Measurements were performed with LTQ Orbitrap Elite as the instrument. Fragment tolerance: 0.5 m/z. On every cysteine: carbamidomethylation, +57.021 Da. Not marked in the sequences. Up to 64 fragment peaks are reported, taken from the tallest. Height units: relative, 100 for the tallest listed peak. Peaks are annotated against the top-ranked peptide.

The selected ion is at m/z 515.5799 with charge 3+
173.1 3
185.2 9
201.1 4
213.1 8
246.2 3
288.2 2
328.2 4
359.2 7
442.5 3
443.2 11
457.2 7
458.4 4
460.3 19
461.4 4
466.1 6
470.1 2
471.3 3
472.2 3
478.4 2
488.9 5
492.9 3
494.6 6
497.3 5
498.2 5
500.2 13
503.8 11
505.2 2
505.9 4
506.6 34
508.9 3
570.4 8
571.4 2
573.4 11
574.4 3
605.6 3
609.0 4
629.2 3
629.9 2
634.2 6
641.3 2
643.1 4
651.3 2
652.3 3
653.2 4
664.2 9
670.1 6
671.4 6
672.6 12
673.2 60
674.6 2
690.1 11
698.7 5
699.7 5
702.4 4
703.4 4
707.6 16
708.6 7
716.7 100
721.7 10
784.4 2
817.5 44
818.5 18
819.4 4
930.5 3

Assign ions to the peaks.
328.2: y2 +T[+79.9663]K | 443.2: y3 +D | 673.2: y11^2 | 716.7: y12^2 +S | 201.1: b2 +LS | 707.6: y12-18^2 | 664.2: y11-18^2 or y11-17^2

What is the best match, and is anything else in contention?
LSVQEGIEVFDT[+79.9663]K
How sure: very strong, 99%